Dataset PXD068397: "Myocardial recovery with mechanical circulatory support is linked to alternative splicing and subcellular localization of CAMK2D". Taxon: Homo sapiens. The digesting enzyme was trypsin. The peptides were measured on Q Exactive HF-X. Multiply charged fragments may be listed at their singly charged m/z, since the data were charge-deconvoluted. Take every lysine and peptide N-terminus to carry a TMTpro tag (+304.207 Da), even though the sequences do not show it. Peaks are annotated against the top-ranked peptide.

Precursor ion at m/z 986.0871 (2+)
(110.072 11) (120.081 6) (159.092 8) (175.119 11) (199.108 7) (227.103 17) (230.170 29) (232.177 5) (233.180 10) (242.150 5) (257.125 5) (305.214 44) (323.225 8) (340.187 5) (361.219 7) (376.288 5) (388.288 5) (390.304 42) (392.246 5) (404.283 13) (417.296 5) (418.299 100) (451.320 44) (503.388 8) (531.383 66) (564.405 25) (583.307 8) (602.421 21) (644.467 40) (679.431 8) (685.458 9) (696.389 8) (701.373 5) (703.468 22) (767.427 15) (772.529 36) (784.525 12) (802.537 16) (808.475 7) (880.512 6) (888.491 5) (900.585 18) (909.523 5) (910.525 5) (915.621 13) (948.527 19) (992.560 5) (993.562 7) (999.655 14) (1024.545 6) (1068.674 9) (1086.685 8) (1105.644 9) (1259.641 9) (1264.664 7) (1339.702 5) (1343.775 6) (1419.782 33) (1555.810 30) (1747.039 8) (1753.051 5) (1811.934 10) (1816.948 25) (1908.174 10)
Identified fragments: 451.320 -> y1 +K, 564.405 -> y2 +I, 679.431 -> y3 +D, 808.475 -> y4 +E, 909.523 -> y5 +T, 418.299 -> b1 +I, 531.383 -> b2 +I, 602.421 -> b3 +A, 703.468 -> b4 +T, 802.537 -> b5 +V, 915.621 -> b6 +L, 992.560 -> y6-CH4SO, 1105.644 -> y7-CH4SO, 685.458 -> b4-H2O, 784.525 -> b5-H2O, 1343.775 -> b10-CH4SO, 390.304 -> a1, 503.388 -> a2, 305.214 -> whole tag, 910.525 -> y5 13C
First choice: IIATVLM(+15.99)TEDIK
How sure: very strong
Backbone bonds with an ion: 11 of 11
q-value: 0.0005
Source protein: Eukaryotic translation initiation factor 4 gamma 1 (EIF4G1, Q04637)
Residues: 715-726
Protein's organism: Homo sapiens
Stretches of unproven order: none